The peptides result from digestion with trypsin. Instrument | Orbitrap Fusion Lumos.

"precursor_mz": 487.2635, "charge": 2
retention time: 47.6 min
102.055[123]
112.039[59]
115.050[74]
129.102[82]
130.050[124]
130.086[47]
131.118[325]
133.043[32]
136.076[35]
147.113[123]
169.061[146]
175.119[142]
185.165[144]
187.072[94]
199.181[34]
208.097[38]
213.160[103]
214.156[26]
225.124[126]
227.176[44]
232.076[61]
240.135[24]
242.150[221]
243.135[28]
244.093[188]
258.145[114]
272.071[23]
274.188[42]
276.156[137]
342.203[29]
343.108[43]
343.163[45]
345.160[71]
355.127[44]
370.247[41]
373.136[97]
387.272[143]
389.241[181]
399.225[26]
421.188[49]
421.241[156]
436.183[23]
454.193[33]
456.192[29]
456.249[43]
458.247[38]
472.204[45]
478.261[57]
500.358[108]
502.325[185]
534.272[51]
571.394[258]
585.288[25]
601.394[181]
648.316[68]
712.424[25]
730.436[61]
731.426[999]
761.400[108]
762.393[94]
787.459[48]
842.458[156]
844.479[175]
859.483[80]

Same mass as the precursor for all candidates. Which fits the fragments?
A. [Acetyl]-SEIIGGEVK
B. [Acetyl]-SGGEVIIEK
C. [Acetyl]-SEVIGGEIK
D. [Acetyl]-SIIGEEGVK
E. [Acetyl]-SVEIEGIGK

B.

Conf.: very strong
Interpreted peaks: 244.093 b3; 502.325 y4; 601.394 y5; 389.241 y3; 844.479 y8; 169.061 b2-H2O; 276.156 y2; 130.050 b1; 102.055 a1; 147.113 y1; 258.145 y2-H2O; 373.136 b4; 187.072 b2; 129.102 y1-H2O; 730.436 y6; 478.261 prec-H2O²⁺; 787.459 y7; 130.086 y1-NH3; 472.204 b5; 343.163 internal GGEV; 355.127 b4-H2O; 454.193 b5-H2O; 342.203 internal EVI; 399.225 internal GEVI; 585.288 b6; 712.424 y6-H2O
Likely also present: VLINIC[Carbamidomethyl]NK (2+, m/z 487.28): 213.160 b2; 421.188 y3; 534.272 y4; 648.316 y5; 761.400 y6